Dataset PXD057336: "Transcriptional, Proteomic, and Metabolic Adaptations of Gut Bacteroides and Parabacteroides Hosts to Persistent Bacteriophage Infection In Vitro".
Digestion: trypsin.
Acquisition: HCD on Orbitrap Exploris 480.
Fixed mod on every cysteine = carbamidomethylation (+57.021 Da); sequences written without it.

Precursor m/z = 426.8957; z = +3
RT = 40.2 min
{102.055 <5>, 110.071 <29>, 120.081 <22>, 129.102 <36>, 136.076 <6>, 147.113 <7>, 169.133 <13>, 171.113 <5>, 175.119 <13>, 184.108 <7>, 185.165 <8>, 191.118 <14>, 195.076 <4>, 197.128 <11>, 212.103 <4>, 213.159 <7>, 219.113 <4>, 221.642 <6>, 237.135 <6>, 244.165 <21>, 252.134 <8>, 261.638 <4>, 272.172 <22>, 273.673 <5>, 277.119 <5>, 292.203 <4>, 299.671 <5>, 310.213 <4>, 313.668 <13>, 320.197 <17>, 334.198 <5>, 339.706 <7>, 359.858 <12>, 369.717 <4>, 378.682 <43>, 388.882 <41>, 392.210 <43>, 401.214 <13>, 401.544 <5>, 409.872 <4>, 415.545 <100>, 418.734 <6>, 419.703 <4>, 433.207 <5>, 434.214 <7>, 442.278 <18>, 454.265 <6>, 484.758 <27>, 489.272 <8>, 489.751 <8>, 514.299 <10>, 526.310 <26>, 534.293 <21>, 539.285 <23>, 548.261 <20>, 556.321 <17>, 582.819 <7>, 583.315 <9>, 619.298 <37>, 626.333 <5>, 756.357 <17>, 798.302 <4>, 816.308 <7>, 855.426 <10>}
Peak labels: 175.119: y1 | 434.214: y3 | 548.261: y4 | 619.298: y5 | 756.357: y6 | 378.682: y6^2 | 855.426: y7 | 484.758: y8^2 | 534.293: y9^2 | 582.819: y10^2 | 388.882: y10^3 | 212.103: b2 | 419.703: y7-17^2 | 195.076: b2-17 | 184.108: a2 | 310.213: internal PVI | 110.071: Imm-H
Likeliest peptide: NPVIVHANCVR [almost certain, 99%]
Molecular formula: C54H91N19O15S
Theoretical neutral mass: 1277.6663 Da
Share of listed intensity explained: 33%
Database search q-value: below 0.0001
Observed mass: 1277.665 Da